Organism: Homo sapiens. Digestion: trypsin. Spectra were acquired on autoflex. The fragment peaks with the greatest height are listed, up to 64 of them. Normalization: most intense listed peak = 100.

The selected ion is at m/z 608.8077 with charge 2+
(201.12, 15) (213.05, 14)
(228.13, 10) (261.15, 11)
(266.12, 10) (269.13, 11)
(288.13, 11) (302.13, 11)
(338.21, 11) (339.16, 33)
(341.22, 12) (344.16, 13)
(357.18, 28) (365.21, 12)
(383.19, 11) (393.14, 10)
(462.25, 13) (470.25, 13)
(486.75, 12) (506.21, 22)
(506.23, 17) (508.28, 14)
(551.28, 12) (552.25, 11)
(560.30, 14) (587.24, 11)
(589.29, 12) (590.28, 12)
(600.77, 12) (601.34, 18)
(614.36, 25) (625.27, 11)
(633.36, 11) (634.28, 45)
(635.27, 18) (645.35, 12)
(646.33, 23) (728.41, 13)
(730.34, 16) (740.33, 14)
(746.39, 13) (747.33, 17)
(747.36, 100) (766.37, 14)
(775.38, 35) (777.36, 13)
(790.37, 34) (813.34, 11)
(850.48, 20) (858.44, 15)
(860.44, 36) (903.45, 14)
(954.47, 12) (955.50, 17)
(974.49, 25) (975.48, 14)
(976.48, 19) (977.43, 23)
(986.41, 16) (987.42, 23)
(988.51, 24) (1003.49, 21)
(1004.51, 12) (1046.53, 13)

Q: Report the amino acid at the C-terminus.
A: Arginine, symbol R.

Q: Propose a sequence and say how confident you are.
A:
  EVQLLQESDR, probability 99%

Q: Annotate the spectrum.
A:
- 201.12: a2
- 339.16: b3-H2O
- 341.22: internal-VQL
- 357.18: b3
- 470.25: b4
- 506.23: y4
- 634.28: y5
- 730.34: y6-NH3
- 747.36: y6
- 860.44: y7
- 988.51: y8

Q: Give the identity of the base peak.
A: Assignment for m/z 747.36: y6, i.e. the last 6 residues (LQESDR), charge 1+.

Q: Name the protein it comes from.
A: Serine/threonine-protein kinase/endoribonuclease IRE2 (ERN2, Q76MJ5), residues 561 to 570.

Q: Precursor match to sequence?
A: The expected m/z is 608.8120, making the error -7.1 ppm.

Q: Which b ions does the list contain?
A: b3 and b4.